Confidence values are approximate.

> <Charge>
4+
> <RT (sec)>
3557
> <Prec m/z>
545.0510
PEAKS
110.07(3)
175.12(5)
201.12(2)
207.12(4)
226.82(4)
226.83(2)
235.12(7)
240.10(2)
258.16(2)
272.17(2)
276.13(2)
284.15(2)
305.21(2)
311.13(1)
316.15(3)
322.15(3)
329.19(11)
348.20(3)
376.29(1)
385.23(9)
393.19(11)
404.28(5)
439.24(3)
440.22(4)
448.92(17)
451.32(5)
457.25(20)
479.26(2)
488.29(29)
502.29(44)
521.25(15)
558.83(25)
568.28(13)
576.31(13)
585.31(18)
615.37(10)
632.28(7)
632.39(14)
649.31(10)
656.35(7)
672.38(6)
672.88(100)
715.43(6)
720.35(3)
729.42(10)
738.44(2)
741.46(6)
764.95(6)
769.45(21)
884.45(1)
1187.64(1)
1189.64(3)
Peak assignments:
ion	m/z
imm(H)	110.07
y1	175.12
internal HP-28	207.12
internal HP	235.12
y2-64	258.16
whole tag	305.21
y2	322.15
y3-64	329.19
internal PHI	348.20
a1	376.29
b4^2+	385.23
y3	393.19
b1	404.28
b9^3+	448.92
y4-64	457.25
internal HILD	479.26
b6^2+	502.29
y4	521.25
b7^2+	558.83
internal PHILD	576.31
y5-64	585.31
b8^2+	615.37
y5-17	632.28
b3	632.39
y5	649.31
y11^2+	656.35
b9^2+	672.88
y6	720.35
b10^2+	729.42
a4	741.46
b11^2+	764.95
b4	769.45
y8-64	884.45
Top candidate: (tmtpro)-VVEHPHILDIAQQAM(ox)R
Match probability: 0.99
Elemental formula: C89[13C]7H158N26[15N]2O27S
Monoisotopic mass: 2176.1747 Da
Bond coverage: 14 of 15
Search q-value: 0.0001

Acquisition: The protease here was trypsin. Source instrument: Orbitrap Fusion Lumos.